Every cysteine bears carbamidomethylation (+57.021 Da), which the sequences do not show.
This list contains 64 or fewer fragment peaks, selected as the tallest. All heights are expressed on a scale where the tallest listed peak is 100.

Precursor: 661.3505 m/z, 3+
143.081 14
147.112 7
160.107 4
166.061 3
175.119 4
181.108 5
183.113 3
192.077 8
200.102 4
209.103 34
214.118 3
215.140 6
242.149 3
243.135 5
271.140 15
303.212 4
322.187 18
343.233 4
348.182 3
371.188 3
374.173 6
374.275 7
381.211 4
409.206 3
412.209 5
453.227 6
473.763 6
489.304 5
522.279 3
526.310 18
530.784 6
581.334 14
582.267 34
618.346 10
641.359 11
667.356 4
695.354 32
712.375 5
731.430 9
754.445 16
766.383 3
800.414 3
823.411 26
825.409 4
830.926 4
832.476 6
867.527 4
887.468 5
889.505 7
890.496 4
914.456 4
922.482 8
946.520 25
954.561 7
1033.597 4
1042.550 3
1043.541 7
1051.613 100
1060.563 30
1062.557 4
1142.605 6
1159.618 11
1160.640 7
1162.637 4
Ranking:
- AHIMEIQVNGGTIEDKVK - 99%
Modifications: none; Mass error: -0.3 ppm; Matched intensity: 58%; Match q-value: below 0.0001; Neutral mass: 1981.030 Da
Identified fragments: 147.112 = y1, 181.108 = a2, 209.103 = b2, 214.118 = VN internal, 215.140 = TI internal, 242.149 = IQ internal, 243.135 = EI internal, 271.140 = VNG internal, 322.187 = b3, 348.182 = b6++, 374.173 = IME internal, 374.275 = y3, 412.209 = b7++, 453.227 = b4, 473.763 = y9++, 489.304 = y4, 522.279 = y10-NH3++, 530.784 = y10++, 582.267 = b5, 618.346 = y5, 667.356 = a6, 695.354 = b6, 731.430 = y6, 823.411 = b7, 830.926 = y15++, 832.476 = y7, 887.468 = y16++, 889.505 = y8, 922.482 = b8, 946.520 = y9, 1042.550 = y10-H2O, 1043.541 = y10-NH3, 1060.563 = y10, 1142.605 = y11-NH3, 1159.618 = y11

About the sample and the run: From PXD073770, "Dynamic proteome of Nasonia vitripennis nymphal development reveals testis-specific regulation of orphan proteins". Organism: Nasonia vitripennis. Protein cleavage by trypsin. Source instrument: Q Exactive HF.